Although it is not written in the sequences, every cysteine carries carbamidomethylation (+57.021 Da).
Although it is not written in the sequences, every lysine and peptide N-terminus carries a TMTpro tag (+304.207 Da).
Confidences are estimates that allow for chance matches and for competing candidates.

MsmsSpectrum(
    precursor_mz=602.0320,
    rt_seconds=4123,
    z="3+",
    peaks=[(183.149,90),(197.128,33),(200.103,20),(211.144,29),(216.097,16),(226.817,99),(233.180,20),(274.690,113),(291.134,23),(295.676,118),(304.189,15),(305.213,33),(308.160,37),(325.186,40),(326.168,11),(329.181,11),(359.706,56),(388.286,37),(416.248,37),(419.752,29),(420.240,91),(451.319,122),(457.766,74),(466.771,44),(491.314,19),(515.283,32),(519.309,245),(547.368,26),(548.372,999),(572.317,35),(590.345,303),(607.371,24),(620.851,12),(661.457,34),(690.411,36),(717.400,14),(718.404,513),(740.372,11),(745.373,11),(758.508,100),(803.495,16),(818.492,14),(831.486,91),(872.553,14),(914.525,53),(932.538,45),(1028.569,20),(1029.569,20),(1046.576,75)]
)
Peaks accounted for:
451.32,y1
548.37,y2
274.69,y2++
661.46,y3
758.51,y4
872.55,y5
420.24,b1
519.31,b2
590.35,b3
718.40,b4
831.49,b5
932.54,b6
1046.58,b7
914.53,b6-H2O
1028.57,b7-H2O
491.31,a2
690.41,a4
803.50,a5
183.15,internal PL-CO
200.10,internal AQ
211.14,internal PL
216.10,internal TN
325.19,internal NPL
329.18,internal LTN
305.21,tag ion
1029.57,b7-H2O iso1
Proposed peptide: DVAQLTNPLPK, probability 99%
Modified residues: only the fixed ones; Formula: C69[13C]14H140N16[15N]4O23; Theoretical neutral mass: 1803.0751 Da; Mass error: -0.5 ppm; Share of listed intensity explained: 79%

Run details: Enzyme used for proteolysis: trypsin. MS used: Orbitrap Fusion Lumos.